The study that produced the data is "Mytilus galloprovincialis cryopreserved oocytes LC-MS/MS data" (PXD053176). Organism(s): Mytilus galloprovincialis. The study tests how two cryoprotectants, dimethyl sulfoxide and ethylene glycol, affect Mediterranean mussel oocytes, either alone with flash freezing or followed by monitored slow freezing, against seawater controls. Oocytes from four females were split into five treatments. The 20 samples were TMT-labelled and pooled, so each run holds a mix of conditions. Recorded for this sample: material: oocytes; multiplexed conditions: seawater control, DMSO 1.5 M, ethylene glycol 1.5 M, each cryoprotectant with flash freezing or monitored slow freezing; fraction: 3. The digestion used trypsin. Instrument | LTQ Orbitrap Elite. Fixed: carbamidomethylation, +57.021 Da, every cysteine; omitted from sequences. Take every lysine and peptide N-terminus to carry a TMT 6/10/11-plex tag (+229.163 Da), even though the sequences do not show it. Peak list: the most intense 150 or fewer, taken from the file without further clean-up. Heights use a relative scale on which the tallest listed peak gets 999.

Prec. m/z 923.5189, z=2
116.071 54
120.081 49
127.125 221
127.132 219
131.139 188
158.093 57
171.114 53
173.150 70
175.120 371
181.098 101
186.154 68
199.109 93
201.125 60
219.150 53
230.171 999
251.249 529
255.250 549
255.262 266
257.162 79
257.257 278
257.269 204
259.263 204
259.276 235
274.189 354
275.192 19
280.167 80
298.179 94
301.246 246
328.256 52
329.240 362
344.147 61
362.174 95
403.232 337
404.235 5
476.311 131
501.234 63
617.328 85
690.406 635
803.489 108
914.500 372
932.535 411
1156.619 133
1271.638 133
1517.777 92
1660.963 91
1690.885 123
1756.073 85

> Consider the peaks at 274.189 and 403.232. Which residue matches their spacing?
The residue matching the gap of 129.043 is glutamate (E), residue mass 129.043.

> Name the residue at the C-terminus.
The residue is arginine (R).

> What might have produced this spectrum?
VFVDLEPTVVDEVR
Confidence: very likely
Other candidates: -

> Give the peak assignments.
- whole tag, 230.171
- b4, 690.406
- b6, 932.535
- y8, 914.500
- y1, 175.120
- b1, 329.240
- y2, 274.189
- y3, 403.232
- a1, 301.246
- reporter, 127.125
- reporter, 127.132
- reporter, 131.139
- y10, 1156.619
- b2, 476.311
- b5, 803.489
- internal-PT-H2O, 181.098
- internal-FVD, 362.174
- internal-PTV, 298.179
- internal-PT, 199.109
- y13, 1517.777
- y5, 617.328
- internal-PTV-H2O, 280.167
- y2-NH3, 257.162
- y4-NH3, 501.234
- internal-VDE, 344.147
- internal-TV, 201.125
- y1-NH3, 158.093
- internal-PT-CO, 171.114
- immonium F, 120.081
- y2 13C, 275.192
- y3 13C, 404.235